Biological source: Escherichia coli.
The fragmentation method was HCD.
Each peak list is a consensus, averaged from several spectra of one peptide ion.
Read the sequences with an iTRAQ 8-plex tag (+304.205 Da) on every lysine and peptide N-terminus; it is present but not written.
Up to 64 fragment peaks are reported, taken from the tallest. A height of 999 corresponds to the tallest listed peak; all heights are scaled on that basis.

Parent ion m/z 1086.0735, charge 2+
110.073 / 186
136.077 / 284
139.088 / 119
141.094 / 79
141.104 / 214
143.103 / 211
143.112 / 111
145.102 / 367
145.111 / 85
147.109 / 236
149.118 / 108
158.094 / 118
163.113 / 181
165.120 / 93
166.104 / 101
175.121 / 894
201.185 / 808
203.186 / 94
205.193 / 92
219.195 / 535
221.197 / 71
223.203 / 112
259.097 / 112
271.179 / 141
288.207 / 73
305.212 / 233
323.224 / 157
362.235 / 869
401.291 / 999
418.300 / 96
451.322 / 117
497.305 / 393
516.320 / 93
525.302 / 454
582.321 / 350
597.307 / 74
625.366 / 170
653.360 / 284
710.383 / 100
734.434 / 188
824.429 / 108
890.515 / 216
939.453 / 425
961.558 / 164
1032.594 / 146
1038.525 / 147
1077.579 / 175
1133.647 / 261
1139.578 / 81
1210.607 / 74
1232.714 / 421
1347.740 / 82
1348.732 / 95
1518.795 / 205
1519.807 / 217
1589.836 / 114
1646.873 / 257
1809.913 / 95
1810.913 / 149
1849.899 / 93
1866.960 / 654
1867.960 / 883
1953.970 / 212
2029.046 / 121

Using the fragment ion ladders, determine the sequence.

The precursor m/z of 1086.0735 at charge 2+ translates to a neutral mass of 2170.132 Da.

Series: y; read from: C-terminus; start: water plus a proton (19.018):
y1 175.121: +156.103 = R
y2 288.207: +113.086 = L/I
y3 401.291: +113.084 = L/I
y4 516.320: +115.029 = D
y6 734.434: +218.114 = a gap (could be A + F, in either order)
y8 890.515: +156.081 = a gap (could be G + V, in either order)
y9 961.558: +71.043 = A
y10 1032.594: +71.036 = A
y11 1133.647: +101.053 = T
y12 1232.714: +99.067 = V
y13 1347.740: +115.026 = D
y15 1518.795: +171.055 = a gap (could be G + N, in either order)
y16 1589.836: +71.041 = A
y17 1646.873: +57.037 = G
Intact peptide (MH+) less the final y ion: 524.27 = a gap of unknown composition

b ladder from the N-terminus, baseline proton = 1.007:
b1 362.235: +361.228 = G with the terminal +304.21
b2 525.302: +163.067 = Y
b3 582.321: +57.019 = G
b4 653.360: +71.039 = A
b5 710.383: +57.023 = G
b6 824.429: +114.046 = N
b7 939.453: +115.024 = D
b8 1038.525: +99.072 = V
b9 1139.578: +101.053 = T
b10 1210.607: +71.029 = A

Result: GYGAGNDVTAA[gap 156.081][gap 218.114]DLLR, incomplete where a mass is shown. L = Leu or Ile.

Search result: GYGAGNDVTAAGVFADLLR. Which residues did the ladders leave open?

GV weighs 156.090, for the gap of 156.081.
FA weighs 218.106, for the gap of 218.114.
The whole peptide comes to 2170.133 Da, against 2170.132 measured.

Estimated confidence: 0.99
Ion assignments: {"y3": 401.291, "y1": 175.121, "b17-NH3 isotope": 1867.960, "b1": 362.235, "b17-NH3": 1866.960, "b2": 525.302, "b7": 939.453, "y12": 1232.714, "a2": 497.305, "b3": 582.321, "b4": 653.360, "immonium Y": 136.077, "y11": 1133.647, "y17": 1646.873, "intact tag": 305.212, "y15 isotope": 1519.807, "y8": 890.515, "y15": 1518.795, "y6": 734.434, "p-NH3++": 1077.579, "a4": 625.366, "y9": 961.558, "y18 isotope": 1810.913, "b8": 1038.525, "y10": 1032.594, "y2-NH3": 271.179, "y1-NH3": 158.094, "y16": 1589.836, "b6": 824.429, "b5": 710.383, "y18": 1809.913, "y13 isotope": 1348.732, "y4": 516.320, "y13": 1347.740, "b9": 1139.578, "b10": 1210.607, "y2": 288.207}